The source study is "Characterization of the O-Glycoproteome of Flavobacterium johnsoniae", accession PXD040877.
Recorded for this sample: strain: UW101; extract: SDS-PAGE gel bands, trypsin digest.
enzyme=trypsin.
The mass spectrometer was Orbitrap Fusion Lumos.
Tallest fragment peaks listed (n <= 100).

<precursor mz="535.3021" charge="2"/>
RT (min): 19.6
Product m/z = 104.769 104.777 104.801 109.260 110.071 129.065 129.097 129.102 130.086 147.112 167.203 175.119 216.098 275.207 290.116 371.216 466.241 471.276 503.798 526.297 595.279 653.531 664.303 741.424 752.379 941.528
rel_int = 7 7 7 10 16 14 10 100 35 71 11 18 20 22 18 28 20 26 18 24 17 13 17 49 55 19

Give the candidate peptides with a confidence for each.
GASLHESLKK, very strong

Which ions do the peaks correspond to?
{"110.071": "Imm-H", "129.065": "b2", "129.102": "y1-18", "130.086": "y1-17", "147.112": "y1", "216.098": "b3", "275.207": "y2", "371.216": "y6^2", "466.241": "b5", "471.276": "y8^2", "526.297": "parent-18^2", "595.279": "b6", "664.303": "b7-18", "741.424": "y6", "941.528": "y8"}

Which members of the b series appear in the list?
b2, b3, b5 and b6.

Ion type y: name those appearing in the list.
y1, y2, y6 and y8.

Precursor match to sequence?
The error is -2.9 ppm, given a calculated m/z of 535.3037.

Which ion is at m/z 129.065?
For m/z 129.065, the assignment is b2: the first 2 residues (GA), charge 1+.